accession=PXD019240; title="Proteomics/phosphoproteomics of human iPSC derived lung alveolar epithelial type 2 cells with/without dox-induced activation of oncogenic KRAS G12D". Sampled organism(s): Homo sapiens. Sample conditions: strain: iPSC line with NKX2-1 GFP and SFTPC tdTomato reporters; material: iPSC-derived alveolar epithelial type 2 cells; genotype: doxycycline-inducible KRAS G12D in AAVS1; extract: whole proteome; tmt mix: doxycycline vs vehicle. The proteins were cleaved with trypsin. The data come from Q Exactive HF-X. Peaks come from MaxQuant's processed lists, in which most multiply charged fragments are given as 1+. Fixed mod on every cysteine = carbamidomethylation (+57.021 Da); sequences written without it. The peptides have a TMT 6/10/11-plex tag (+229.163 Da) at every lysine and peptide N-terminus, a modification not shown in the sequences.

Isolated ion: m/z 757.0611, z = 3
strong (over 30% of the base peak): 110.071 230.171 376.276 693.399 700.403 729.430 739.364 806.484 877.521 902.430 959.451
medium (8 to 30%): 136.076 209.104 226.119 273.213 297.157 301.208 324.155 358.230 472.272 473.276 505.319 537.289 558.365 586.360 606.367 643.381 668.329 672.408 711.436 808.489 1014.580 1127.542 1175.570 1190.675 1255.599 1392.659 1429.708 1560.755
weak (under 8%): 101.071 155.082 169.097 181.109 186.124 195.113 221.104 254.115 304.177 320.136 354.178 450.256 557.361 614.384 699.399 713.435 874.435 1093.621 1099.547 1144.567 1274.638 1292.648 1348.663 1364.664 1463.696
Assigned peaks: y1 +K at 376.276; y2 +E at 505.319; y3 +T at 606.367; y4 +S at 693.399; y5 +I at 806.484; y6 +A at 877.521; y7 +H at 1014.580; b2 +GY at 450.256; b3 +S at 537.289; b4 +M at 668.329; b5 +A at 739.364; b6 +Y at 902.430; b7 +G at 959.451; b9 +PA at 1127.542; b10 +Q at 1255.599; b11 +H at 1392.659; b12 +A at 1463.696; a6 at 874.435; a9 at 1099.547; a11 at 1364.664; GP internal at 155.082; PA internal at 169.097; HA-CO internal at 181.109; HA internal at 209.104; GPA internal at 226.119; PAQ internal at 297.157; GPAQ internal at 354.178; Q immonium at 101.071; H immonium at 110.071; Y immonium at 136.076; intact tag at 230.171
Sequences that fit:
1. GYSMAYGPAQHAISTEK - 0.99
Chemical formula: C95[13C]8H159N23[15N]2O30S; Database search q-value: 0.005; Order taken from the database: G1-Y2, P8-A9